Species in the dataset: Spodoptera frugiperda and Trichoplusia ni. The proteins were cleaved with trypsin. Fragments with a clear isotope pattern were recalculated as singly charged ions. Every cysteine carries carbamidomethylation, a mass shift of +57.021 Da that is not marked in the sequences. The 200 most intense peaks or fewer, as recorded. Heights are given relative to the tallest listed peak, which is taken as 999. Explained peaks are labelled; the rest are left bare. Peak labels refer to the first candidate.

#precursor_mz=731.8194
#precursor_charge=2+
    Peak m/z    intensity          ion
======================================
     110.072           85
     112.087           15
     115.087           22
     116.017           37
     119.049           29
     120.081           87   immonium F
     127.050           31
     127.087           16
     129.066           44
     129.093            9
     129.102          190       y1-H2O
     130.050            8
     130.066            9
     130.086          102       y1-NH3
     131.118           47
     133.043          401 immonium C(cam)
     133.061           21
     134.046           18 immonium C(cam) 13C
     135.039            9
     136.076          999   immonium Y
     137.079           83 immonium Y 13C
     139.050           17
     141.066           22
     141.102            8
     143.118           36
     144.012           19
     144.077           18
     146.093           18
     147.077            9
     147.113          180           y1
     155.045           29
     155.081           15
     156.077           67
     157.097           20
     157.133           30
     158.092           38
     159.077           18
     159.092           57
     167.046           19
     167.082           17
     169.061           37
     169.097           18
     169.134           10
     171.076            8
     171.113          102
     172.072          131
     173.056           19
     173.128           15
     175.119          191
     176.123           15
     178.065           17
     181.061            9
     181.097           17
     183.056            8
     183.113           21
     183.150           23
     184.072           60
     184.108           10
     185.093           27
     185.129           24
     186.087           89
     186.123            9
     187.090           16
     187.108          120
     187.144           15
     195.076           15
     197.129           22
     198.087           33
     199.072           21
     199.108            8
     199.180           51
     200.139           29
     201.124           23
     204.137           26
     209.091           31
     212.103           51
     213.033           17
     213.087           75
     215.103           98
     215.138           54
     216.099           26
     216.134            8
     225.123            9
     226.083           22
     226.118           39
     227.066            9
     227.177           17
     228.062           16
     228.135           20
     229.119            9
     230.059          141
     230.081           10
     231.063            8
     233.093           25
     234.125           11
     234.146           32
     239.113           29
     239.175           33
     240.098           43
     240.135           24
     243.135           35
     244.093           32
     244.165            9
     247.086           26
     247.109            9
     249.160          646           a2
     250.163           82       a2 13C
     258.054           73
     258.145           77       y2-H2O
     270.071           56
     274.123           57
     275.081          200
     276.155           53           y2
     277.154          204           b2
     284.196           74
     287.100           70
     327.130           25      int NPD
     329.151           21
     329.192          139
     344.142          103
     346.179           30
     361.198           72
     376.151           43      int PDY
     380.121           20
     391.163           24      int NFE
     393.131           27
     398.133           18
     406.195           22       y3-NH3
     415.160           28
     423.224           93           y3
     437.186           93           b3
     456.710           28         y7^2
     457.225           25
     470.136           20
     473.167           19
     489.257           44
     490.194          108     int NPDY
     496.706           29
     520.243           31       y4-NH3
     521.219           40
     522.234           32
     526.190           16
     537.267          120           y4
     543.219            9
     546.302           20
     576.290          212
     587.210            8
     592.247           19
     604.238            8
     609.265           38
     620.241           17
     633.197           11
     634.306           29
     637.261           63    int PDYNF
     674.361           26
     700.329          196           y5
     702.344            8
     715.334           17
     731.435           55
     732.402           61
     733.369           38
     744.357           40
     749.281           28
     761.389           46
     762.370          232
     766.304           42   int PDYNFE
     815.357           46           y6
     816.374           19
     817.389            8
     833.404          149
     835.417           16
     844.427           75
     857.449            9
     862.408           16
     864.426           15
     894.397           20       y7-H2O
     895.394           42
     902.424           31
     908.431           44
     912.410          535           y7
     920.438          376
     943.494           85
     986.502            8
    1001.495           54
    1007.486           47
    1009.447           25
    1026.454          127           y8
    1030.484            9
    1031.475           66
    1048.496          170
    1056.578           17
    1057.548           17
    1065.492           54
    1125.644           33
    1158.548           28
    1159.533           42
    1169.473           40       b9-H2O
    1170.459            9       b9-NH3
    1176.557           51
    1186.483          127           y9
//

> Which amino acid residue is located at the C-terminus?
Lysine, K.

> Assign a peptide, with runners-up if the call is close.
1. YLCNPDYNFEK (confident, 99%)

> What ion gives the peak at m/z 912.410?
The ion observed at m/z 912.410 is y7. It represents the last 7 residues (PDYNFEK), charge 1+.

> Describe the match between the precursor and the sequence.
Theory gives m/z 731.8190; the error is then +0.5 ppm.

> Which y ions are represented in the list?
y1, y2, y3, y4, y5, y6, y7, y8 and y9.